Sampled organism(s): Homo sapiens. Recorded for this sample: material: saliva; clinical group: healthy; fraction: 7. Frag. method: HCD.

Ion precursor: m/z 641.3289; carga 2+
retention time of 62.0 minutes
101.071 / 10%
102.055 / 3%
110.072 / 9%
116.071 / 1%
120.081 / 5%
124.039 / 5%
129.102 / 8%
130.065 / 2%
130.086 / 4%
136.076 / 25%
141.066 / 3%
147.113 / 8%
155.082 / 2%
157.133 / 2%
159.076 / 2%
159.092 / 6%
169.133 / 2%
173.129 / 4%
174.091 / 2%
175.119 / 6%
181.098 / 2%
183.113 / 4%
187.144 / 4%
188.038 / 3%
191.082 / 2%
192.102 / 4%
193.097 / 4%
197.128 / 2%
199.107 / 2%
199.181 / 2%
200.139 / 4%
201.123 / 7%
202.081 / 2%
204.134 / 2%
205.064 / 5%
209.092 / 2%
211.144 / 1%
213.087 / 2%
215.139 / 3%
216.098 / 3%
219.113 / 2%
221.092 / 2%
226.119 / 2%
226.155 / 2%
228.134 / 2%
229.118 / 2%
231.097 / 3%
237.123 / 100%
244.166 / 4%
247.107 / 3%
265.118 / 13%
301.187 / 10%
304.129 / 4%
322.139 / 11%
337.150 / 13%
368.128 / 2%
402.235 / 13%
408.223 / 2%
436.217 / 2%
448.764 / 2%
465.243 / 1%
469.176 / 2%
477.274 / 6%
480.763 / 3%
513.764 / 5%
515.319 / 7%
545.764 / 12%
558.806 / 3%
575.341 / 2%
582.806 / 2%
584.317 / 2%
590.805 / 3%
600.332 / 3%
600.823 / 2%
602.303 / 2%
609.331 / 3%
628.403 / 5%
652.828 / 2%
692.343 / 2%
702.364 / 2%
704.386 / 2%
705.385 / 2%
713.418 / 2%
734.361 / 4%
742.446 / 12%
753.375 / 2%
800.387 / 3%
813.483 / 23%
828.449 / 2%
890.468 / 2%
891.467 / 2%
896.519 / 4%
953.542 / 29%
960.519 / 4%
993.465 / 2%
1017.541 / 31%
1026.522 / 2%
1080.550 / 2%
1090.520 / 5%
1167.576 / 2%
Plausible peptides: {"TYGM(ox)ANLLTGPK": "high, 99%"}
Mods: oxidation on M4
Monoisotopic mass: 1280.6435 Da
Cleavages seen: 11 of 11
Source protein: Synaptic vesicle membrane protein VAT-1 homolog (VAT1, Q99536)
Location: 284-295
Fragment assignments: y1-H2O at 129.10; y1-NH3 at 130.09; imm. Y at 136.08; int TG-H2O at 141.07; y1 at 147.11; int GP at 155.08; int TG at 159.08; int LT-CO at 187.14; int YG-CO at 193.10; int LT-H2O at 197.13; int NL-CO at 200.14; int GM(ox) at 205.06; int LT at 215.14; int YG at 221.09; y2-H2O at 226.16; int NL at 228.13; a2 at 237.12; y2 at 244.17; b2-H2O at 247.11; b2 at 265.12; y3 at 301.19; b3-H2O at 304.13; b3 at 322.14; int YGM(ox) at 368.13; y4 at 402.24; y9-CH4SO^2+ at 448.76; b4 at 469.18; y9^2+ at 480.76; y5 at 515.32; y11-CH4SO^2+ at 558.81; y11^2+ at 590.81; p-CH4SO^2+ at 609.33; y6 at 628.40; y7 at 742.45; y8 at 813.48; y9-CH4SO at 896.52; y10-CH4SO at 953.54; y9 at 960.52; y10 at 1017.54